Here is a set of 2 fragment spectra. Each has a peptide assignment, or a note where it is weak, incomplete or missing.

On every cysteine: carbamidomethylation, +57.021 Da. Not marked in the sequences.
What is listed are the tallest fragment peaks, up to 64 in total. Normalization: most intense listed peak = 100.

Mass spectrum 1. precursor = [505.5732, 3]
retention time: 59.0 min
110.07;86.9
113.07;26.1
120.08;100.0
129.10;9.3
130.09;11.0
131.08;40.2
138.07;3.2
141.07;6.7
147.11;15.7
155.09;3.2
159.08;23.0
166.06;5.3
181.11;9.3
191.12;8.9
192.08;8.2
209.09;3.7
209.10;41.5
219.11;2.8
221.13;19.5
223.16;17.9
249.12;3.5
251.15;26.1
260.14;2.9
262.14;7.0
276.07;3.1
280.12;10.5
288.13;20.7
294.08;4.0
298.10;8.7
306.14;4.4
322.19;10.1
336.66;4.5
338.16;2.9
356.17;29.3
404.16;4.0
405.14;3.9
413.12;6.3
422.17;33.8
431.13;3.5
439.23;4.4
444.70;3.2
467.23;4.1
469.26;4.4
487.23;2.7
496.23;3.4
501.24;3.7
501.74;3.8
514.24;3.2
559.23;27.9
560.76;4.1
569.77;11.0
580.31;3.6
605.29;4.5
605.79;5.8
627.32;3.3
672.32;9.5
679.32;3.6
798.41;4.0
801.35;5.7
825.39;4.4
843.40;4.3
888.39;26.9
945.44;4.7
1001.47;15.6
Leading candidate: GTFAHLSELHCDK (99%)
Calculated monoisotopic mass: 1513.6984 Da; Intensity explained: 89%
Annotated peaks: 110.07 -> immonium H; 120.08 -> immonium F; 129.10 -> y1-H2O; 130.09 -> y1-NH3; 131.08 -> a2; 141.07 -> b2-H2O; 147.11 -> y1; 159.08 -> b2; 181.11 -> int(AH-CO); 191.12 -> int(FA-CO); 209.10 -> int(AH); 219.11 -> int(FA); 221.13 -> int(TF-CO); 223.16 -> int(HL-CO); 249.12 -> int(TF); 251.15 -> int(HL); 262.14 -> y2; 276.07 -> int(CD); 280.12 -> y4^2; 288.13 -> b3-H2O; 298.10 -> int(HC); 306.14 -> b3; 322.19 -> int(AHL); 336.66 -> y5^2; 356.17 -> int(FAH); 404.16 -> y3-H2O; 405.14 -> y3-NH3; 413.12 -> int(HCD); 422.17 -> y3; 444.70 -> y7^2; 467.23 -> int(HLSE); 469.26 -> int(FAHL); 496.23 -> b5-H2O; 501.24 -> y8^2; 501.74 -> y8^2 M+1; 514.24 -> b5; 559.23 -> y4; 560.76 -> y9-H2O^2; 569.77 -> y9^2; 605.29 -> y10^2; 605.79 -> y10^2 M+1; 627.32 -> b6; 672.32 -> y5; 801.35 -> y6; 825.39 -> b8-H2O; 843.40 -> b8; 888.39 -> y7; 1001.47 -> y8

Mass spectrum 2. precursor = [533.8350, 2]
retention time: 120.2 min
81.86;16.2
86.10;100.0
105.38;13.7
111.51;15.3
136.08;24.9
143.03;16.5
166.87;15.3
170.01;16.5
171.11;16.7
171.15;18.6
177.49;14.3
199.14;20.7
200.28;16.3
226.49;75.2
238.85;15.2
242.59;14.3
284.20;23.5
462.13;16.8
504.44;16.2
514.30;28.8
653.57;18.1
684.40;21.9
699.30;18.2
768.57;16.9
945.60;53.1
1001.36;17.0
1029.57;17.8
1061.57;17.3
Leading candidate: IGIVGLPNVGK (75%)
Annotated peaks: 86.10 -> immonium L/I; 171.11 -> b2; 284.20 -> b3; 514.30 -> y5; 684.40 -> y7

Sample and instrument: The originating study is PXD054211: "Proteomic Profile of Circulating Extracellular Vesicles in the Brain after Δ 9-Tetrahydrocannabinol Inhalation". The sample is from Rattus norvegicus. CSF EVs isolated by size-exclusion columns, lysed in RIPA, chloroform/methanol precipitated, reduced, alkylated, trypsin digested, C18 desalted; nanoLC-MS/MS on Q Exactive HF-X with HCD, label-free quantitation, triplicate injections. Sample details: strain: Wistar; material: cerebrospinal fluid extracellular vesicles; extract: size-exclusion EV isolation, RIPA lysis, tryptic digest. Proteins were proteolysed with trypsin. Instrument = Q Exactive HF-X.